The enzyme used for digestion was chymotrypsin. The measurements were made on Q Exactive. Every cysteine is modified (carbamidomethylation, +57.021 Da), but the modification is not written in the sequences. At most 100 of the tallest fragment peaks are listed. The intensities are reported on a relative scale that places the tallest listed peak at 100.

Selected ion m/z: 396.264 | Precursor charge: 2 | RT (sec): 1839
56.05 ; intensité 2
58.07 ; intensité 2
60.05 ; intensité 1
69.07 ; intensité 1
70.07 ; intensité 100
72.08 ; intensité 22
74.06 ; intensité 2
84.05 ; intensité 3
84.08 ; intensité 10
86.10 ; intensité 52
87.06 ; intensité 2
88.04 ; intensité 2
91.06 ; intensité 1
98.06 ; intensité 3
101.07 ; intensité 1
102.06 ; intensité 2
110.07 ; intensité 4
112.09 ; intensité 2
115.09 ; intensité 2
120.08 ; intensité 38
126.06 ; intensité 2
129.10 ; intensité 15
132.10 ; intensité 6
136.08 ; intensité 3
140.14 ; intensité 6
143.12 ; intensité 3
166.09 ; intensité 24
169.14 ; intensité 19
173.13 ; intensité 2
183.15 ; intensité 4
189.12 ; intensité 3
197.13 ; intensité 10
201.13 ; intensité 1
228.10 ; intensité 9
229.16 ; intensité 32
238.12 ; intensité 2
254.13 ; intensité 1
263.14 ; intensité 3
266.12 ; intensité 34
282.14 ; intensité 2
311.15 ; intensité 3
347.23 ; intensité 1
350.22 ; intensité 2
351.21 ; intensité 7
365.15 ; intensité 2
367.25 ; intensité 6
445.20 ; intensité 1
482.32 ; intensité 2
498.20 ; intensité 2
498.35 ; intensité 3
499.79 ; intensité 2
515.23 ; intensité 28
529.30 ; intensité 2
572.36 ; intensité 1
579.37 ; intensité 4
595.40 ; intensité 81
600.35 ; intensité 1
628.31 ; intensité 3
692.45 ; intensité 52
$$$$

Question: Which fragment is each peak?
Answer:
132.10: y(1)
229.16: y(2)
498.35: y(4)
595.40: y(5)
692.45: y(6)
197.13: b(2)
367.25: y(3)-18
169.14: a(2)
70.07: P immonium
72.08: V immonium
86.10: L/I immonium
112.09: R-17 immonium

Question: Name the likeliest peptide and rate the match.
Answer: VPPIRPI [99%]

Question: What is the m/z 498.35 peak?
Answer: It is y(4) at m/z 498.35: the last 4 residues (IRPI), charge 1+.

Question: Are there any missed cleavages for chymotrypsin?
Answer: No site was missed.